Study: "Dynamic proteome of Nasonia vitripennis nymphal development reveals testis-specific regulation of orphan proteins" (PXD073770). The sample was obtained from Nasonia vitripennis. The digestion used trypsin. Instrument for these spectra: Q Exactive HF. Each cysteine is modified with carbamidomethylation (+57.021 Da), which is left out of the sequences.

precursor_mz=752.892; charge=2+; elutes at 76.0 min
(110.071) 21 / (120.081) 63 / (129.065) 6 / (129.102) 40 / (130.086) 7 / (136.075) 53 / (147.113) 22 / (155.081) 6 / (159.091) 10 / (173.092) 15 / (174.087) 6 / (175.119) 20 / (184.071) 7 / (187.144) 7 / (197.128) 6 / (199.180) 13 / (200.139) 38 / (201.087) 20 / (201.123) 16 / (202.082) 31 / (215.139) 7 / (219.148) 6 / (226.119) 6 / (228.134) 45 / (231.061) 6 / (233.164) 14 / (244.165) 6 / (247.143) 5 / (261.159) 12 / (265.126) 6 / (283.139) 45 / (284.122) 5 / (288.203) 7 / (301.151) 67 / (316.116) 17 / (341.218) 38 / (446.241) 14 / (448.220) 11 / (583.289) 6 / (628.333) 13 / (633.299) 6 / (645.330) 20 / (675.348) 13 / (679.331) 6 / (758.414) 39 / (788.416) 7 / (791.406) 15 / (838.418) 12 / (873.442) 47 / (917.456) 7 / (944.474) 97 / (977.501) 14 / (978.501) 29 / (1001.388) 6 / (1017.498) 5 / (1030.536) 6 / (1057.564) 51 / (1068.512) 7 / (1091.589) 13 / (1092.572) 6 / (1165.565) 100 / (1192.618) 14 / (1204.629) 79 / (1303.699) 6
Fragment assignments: y1 175.119, y2 288.203, y5 645.330, y6 758.414, y7 873.442, y8 944.474, y9 1057.564, y10 1204.629, y11 1303.699, b2 202.082, b3 301.151, b4 448.220, b2-18 184.071, b3-18 283.139, b3-17 284.122, a2 174.087, int(IN-28) 200.139, int(VF-28) 219.148, int(IN) 228.134, int(FL-28) 233.164, int(VF) 247.143, int(FL) 261.159, F immonium 120.081
Peptide call: NSVFLADINNELR [near certain]
Chemical formula: C65H105N19O22
Theoretical neutral mass: 1503.7682 Da
Bond coverage: 9 of 12
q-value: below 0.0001
Protein: Palmitoyl-protein thioesterase 1 (100119614, A0A7M7G4X0)
Taxon: Nasonia vitripennis
Residues whose order the peaks leave open: N1-S2, N9-E11